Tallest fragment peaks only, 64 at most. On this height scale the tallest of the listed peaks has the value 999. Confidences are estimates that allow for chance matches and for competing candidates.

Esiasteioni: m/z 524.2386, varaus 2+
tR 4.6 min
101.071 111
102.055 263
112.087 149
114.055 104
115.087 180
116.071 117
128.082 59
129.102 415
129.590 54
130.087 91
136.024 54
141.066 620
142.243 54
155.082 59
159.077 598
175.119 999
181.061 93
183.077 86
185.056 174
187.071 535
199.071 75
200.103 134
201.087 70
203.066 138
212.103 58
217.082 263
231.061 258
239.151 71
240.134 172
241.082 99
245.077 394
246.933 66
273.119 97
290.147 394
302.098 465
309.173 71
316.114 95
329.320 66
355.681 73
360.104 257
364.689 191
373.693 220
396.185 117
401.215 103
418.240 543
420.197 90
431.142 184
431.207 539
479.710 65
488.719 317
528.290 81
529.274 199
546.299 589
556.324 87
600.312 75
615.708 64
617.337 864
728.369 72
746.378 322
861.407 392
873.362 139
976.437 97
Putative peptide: ADDEAQKDR
How sure: 99%
Not ruled out: none
Chemical formula: C40H66N14O19; Calculated monoisotopic mass: 1046.4629 Da; Explained intensity: 77%; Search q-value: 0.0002; Residues whose order the peaks leave open: none
Peak identities:
| m/z | ion |
|---|---|
| 175.119 | y1 |
| 290.147 | y2 |
| 418.240 | y3 |
| 546.299 | y4 |
| 617.337 | y5 |
| 309.173 | y5++ |
| 746.378 | y6 |
| 373.693 | y6++ |
| 861.407 | y7 |
| 431.207 | y7++ |
| 976.437 | y8 |
| 488.719 | y8++ |
| 187.071 | b2 |
| 302.098 | b3 |
| 431.142 | b4 |
| 873.362 | b8 |
| 273.119 | y2-NH3 |
| 401.215 | y3-NH3 |
| 528.290 | y4-H2O |
| 529.274 | y4-NH3 |
| 600.312 | y5-NH3 |
| 728.369 | y6-H2O |
| 364.689 | y6-H2O++ |
| 479.710 | y8-H2O++ |
| 159.077 | a2 |
| 183.077 | int. EA-H2O |
| 200.103 | int. AQ |
| 201.087 | int. EA |
| 203.066 | int. DD-CO |
| 217.082 | int. DE-CO |
| 231.061 | int. DD |
| 245.077 | int. DE |
| 316.114 | int. DEA |
| 360.104 | int. DDE |
| 101.071 | imm. Q |
| 102.055 | imm. E |
| 112.087 | imm. R-NH3 |

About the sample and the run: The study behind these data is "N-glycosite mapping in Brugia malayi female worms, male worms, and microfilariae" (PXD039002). The sample was sourced from Brugia malayi. For digestion, trypsin was used. For these measurements the instrument was Q Exactive.